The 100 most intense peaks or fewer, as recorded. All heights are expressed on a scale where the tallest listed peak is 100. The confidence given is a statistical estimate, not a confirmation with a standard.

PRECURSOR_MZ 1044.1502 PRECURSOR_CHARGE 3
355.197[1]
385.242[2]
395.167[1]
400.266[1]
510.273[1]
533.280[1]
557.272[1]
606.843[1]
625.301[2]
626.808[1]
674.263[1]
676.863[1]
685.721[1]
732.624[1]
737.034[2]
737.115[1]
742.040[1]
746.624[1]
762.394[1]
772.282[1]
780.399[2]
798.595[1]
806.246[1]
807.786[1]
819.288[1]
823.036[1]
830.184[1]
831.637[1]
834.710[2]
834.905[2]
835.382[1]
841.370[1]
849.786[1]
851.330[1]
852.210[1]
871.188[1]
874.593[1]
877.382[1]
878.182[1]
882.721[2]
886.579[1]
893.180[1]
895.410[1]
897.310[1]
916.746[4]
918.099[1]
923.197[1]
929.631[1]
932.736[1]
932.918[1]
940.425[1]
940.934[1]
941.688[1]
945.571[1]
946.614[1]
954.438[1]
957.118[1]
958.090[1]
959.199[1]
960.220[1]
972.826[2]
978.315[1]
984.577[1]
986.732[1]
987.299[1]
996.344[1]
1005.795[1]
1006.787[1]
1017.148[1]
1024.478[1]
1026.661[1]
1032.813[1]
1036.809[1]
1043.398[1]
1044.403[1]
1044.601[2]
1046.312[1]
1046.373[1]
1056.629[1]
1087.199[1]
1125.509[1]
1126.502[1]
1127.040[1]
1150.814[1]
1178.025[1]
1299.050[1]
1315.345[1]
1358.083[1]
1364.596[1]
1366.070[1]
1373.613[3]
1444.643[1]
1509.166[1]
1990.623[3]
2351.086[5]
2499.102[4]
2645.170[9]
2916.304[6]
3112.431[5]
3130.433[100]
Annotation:
precursor 3130.433
y24 2645.170
y27 2916.304
y22 2351.086
y25²⁺ 1373.613
b4 385.242
y11²⁺ 625.301
b7 780.399
y17²⁺ 13C 940.934
y17²⁺ 940.425
y21²⁺ 1125.509
y28²⁺ 1509.166
b7-H2O 762.394
y9²⁺ 510.273
y25-H2O²⁺ 1364.596
y3 400.266
Candidates:
* LTGLTFM(ox)TNANAQASQSEDDTC(cam)TASVRPK	0.90
Mods: oxidation on M7 and carbamidomethylation on C22
Theoretical neutral mass: 3129.4343 Da
Matched intensity: 58%
Backbone bonds with an ion: 10 of 28
Measured neutral mass: 3129.429 Da
Stretches of unproven order: G3-L4, F6-M7, N9-A12, Q13-E18, T21-V26, R27-K29

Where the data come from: Peptides were generated by digestion with trypsin. The peptides were measured on timsTOF Pro.